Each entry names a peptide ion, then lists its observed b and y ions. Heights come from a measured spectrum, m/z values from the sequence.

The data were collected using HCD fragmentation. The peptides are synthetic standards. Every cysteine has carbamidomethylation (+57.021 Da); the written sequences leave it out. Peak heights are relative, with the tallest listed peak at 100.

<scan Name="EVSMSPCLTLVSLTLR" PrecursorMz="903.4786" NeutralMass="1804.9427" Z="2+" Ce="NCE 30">
<peakList>
  <pt MZ="175.12" h="14" label="y1"/>
  <pt MZ="229.12" h="12" label="b2"/>
  <pt MZ="288.20" h="3" label="y2"/>
  <pt MZ="316.15" h="18" label="b3"/>
  <pt MZ="389.25" h="7" label="y3"/>
  <pt MZ="534.22" h="4" label="b5"/>
  <pt MZ="588.34" h="2" label="y10^2+"/>
  <pt MZ="589.37" h="24" label="y5"/>
  <pt MZ="636.87" h="39" label="y11^2+"/>
  <pt MZ="680.39" h="10" label="y12^2+"/>
  <pt MZ="688.44" h="15" label="y6"/>
  <pt MZ="801.52" h="13" label="y7"/>
  <pt MZ="902.57" h="26" label="y8"/>
  <pt MZ="1015.65" h="15" label="y9"/>
  <pt MZ="1175.68" h="10" label="y10"/>
  <pt MZ="1272.73" h="100" label="y11"/>
  <pt MZ="1359.77" h="32" label="y12"/>
  <pt MZ="1577.84" h="4" label="y14"/>
</peakList>
</scan>

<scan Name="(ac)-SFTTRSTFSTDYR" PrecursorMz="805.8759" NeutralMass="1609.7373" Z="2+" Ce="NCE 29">
<peakList>
  <pt MZ="175.12" h="5" label="y1"/>
  <pt MZ="338.18" h="100" label="y2"/>
  <pt MZ="378.17" h="1" label="b3"/>
  <pt MZ="635.31" h="2" label="b5"/>
  <pt MZ="641.29" h="2" label="y5"/>
  <pt MZ="788.36" h="3" label="y6"/>
  <pt MZ="889.41" h="2" label="y7"/>
  <pt MZ="970.46" h="2" label="b8"/>
  <pt MZ="976.44" h="4" label="y8"/>
  <pt MZ="1057.49" h="1" label="b9"/>
  <pt MZ="1158.54" h="1" label="b10"/>
  <pt MZ="1273.57" h="69" label="b11"/>
  <pt MZ="1436.63" h="2" label="b12"/>
</peakList>
</scan>

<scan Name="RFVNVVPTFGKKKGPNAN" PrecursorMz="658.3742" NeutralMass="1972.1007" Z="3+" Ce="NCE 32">
<peakList>
  <pt MZ="133.06" h="19" label="y1"/>
  <pt MZ="204.10" h="6" label="y2"/>
  <pt MZ="259.15" h="4" label="b4^2+"/>
  <pt MZ="308.68" h="5" label="b5^2+"/>
  <pt MZ="358.22" h="4" label="b6^2+"/>
  <pt MZ="403.25" h="3" label="b3"/>
  <pt MZ="415.19" h="2" label="y4"/>
  <pt MZ="428.75" h="3" label="y8^2+"/>
  <pt MZ="457.26" h="6" label="y9^2+"/>
  <pt MZ="472.22" h="3" label="y5"/>
  <pt MZ="517.29" h="52" label="b4"/>
  <pt MZ="530.80" h="8" label="y10^2+"/>
  <pt MZ="581.32" h="5" label="y11^2+"/>
  <pt MZ="600.31" h="10" label="y6"/>
  <pt MZ="616.36" h="100" label="b5"/>
  <pt MZ="629.85" h="39" label="y12^2+"/>
  <pt MZ="679.38" h="2" label="y13^2+"/>
  <pt MZ="715.42" h="81" label="b6"/>
  <pt MZ="728.40" h="12" label="y7"/>
  <pt MZ="751.45" h="4" label="b13^2+"/>
  <pt MZ="779.96" h="6" label="b14^2+"/>
  <pt MZ="856.50" h="6" label="y8"/>
  <pt MZ="885.51" h="5" label="b16^2+"/>
  <pt MZ="913.53" h="24" label="b8"/>
  <pt MZ="1060.59" h="13" label="b9"/>
  <pt MZ="1117.62" h="3" label="b10"/>
  <pt MZ="1161.64" h="4" label="y11"/>
  <pt MZ="1258.69" h="31" label="y12"/>
</peakList>
</scan>

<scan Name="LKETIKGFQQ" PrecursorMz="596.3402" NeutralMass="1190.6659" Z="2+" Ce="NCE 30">
<peakList>
  <pt MZ="147.08" h="77" label="y1"/>
  <pt MZ="242.19" h="58" label="b2"/>
  <pt MZ="275.14" h="15" label="y2"/>
  <pt MZ="371.23" h="25" label="b3"/>
  <pt MZ="422.20" h="8" label="y3"/>
  <pt MZ="472.28" h="12" label="b4"/>
  <pt MZ="539.80" h="67" label="y9^2+"/>
  <pt MZ="585.36" h="12" label="b5"/>
  <pt MZ="607.32" h="38" label="y5"/>
  <pt MZ="713.46" h="8" label="b6"/>
  <pt MZ="720.40" h="18" label="y6"/>
  <pt MZ="821.45" h="43" label="y7"/>
  <pt MZ="917.55" h="10" label="b8"/>
  <pt MZ="950.49" h="100" label="y8"/>
  <pt MZ="1045.60" h="27" label="b9"/>
  <pt MZ="1078.59" h="2" label="y9"/>
</peakList>
</scan>

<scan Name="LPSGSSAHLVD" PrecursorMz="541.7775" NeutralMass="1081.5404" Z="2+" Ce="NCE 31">
<peakList>
  <pt MZ="134.04" h="1" label="y1"/>
  <pt MZ="211.14" h="13" label="b2"/>
  <pt MZ="233.11" h="9" label="y2"/>
  <pt MZ="298.18" h="3" label="b3"/>
  <pt MZ="346.20" h="1" label="y3"/>
  <pt MZ="369.18" h="63" label="b8^2+"/>
  <pt MZ="425.72" h="40" label="b9^2+"/>
  <pt MZ="442.23" h="16" label="b5"/>
  <pt MZ="475.26" h="13" label="b10^2+"/>
  <pt MZ="483.26" h="4" label="y4"/>
  <pt MZ="485.24" h="100" label="y10^2+"/>
  <pt MZ="554.29" h="2" label="y5"/>
  <pt MZ="600.30" h="2" label="b7"/>
  <pt MZ="641.33" h="3" label="y6"/>
  <pt MZ="728.36" h="2" label="y7"/>
  <pt MZ="737.36" h="21" label="b8"/>
  <pt MZ="785.38" h="9" label="y8"/>
  <pt MZ="850.44" h="5" label="b9"/>
  <pt MZ="872.41" h="31" label="y9"/>
  <pt MZ="969.46" h="12" label="y10"/>
</peakList>
</scan>